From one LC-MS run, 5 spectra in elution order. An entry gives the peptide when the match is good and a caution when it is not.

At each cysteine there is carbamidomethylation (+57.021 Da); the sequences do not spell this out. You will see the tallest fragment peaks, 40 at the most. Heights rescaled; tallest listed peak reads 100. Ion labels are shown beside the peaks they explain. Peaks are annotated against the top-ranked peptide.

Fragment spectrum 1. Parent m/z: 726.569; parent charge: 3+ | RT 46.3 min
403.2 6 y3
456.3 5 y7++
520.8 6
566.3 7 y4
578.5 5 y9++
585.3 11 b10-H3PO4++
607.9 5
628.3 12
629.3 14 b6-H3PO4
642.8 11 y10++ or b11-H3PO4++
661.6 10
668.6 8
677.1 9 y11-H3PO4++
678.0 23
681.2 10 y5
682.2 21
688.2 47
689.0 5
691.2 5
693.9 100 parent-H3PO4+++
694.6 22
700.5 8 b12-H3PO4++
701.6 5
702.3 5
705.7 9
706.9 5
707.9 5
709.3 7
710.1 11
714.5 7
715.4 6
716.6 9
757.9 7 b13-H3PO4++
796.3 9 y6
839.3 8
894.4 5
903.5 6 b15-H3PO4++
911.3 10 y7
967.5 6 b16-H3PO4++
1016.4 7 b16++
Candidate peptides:
- S[Phospho]LDSDES[Phospho]EDEDDDYQQK, 45%
- SLDS[Phospho]DES[Phospho]EDEDDDYQQK, 40%
- S[Phospho]LDS[Phospho]DESEDEDDDYQQK, 10%
Positional isomers that this scan does not fully resolve.
Species: Mus musculus

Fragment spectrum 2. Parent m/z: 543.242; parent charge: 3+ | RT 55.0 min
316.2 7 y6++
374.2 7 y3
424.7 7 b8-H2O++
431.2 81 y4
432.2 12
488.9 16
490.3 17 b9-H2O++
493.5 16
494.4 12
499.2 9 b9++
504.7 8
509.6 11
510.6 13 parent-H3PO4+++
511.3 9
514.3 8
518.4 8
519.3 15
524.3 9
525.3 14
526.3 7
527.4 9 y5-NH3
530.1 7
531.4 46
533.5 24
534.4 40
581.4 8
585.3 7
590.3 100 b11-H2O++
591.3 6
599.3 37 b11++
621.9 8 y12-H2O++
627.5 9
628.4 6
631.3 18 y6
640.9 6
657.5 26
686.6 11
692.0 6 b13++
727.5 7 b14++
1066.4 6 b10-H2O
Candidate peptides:
- GET[Phospho]PVNSTMSIGQAR, 60%
- GETPVNS[Phospho]TMSIGQAR, 20%
- another sequence or form, 20%
Positional isomers that this scan does not fully resolve.
Species: Mus musculus

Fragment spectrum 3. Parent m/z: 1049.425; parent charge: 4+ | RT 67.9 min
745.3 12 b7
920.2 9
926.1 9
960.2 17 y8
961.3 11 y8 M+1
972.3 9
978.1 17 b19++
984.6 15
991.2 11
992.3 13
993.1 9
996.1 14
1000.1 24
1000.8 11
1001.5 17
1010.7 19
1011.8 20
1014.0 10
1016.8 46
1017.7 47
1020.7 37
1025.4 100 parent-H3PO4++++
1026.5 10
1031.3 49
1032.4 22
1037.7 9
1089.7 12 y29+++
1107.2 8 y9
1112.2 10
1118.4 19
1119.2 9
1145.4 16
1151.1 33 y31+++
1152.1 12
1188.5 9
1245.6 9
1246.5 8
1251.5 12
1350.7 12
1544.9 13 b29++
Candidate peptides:
- VESSENVPSPTHPPVVINAADDDEDDDDQFSEEGDES[Phospho]K, 30%
- VESSENVPSPTHPPVVINAADDDEDDDDQFS[Phospho]EEGDESK, 25%
- another sequence or form, 45%
Positional isomers that this scan does not fully resolve.

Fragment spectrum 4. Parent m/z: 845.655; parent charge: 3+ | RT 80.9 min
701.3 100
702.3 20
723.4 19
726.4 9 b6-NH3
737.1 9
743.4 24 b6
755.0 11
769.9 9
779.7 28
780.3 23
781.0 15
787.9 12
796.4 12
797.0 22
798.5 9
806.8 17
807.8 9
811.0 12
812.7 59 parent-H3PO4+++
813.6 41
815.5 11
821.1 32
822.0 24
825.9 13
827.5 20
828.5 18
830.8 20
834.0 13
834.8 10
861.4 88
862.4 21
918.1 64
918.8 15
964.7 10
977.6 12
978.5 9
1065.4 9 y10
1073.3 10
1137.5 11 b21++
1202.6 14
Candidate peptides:
- DNLTLWTSDS[Phospho]AGEECDAAEGAEN, 25%
- DNLTLWTS[Phospho]DSAGEECDAAEGAEN, 20%
- DNLTLWT[Phospho]SDSAGEECDAAEGAEN, 10%
- another sequence or form, 45%
Positional isomers that this scan does not fully resolve.

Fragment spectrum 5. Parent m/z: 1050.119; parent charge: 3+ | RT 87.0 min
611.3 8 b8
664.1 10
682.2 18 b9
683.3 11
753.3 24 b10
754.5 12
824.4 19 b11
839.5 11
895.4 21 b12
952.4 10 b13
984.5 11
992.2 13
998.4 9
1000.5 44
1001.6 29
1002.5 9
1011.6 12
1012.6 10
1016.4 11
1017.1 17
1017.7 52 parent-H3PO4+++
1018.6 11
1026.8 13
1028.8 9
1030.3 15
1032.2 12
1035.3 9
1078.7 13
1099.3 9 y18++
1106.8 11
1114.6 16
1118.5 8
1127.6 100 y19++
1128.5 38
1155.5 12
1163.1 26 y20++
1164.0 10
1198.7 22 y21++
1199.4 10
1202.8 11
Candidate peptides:
- [Acetyl]-AAAAAAAAAAAAGDSDSWDADTFS[Phospho]M[Oxidation]EDPVRK, 35%
- [Acetyl]-AAAAAAAAAAAAGDS[Phospho]DSWDADTFSM[Oxidation]EDPVRK, 20%
- [Acetyl]-AAAAAAAAAAAAGDSDS[Phospho]WDADTFSM[Oxidation]EDPVRK, 20%
- [Acetyl]-AAAAAAAAAAAAGDSDSWDADT[Phospho]FSM[Oxidation]EDPVRK, 15%
Positional isomers that this scan does not fully resolve.
Species: Mus musculus

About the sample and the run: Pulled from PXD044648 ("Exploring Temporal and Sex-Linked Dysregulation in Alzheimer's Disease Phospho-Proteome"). Origin (species): Mus musculus. Sample conditions: material: hippocampus; time: 9 months of age; extract: TiO2-enriched phosphopeptides. The sample was digested using trypsin. Fragmentation: CID; instrument: LTQ Orbitrap Elite. Low-resolution MS/MS; allow 0.5 m/z on fragment masses.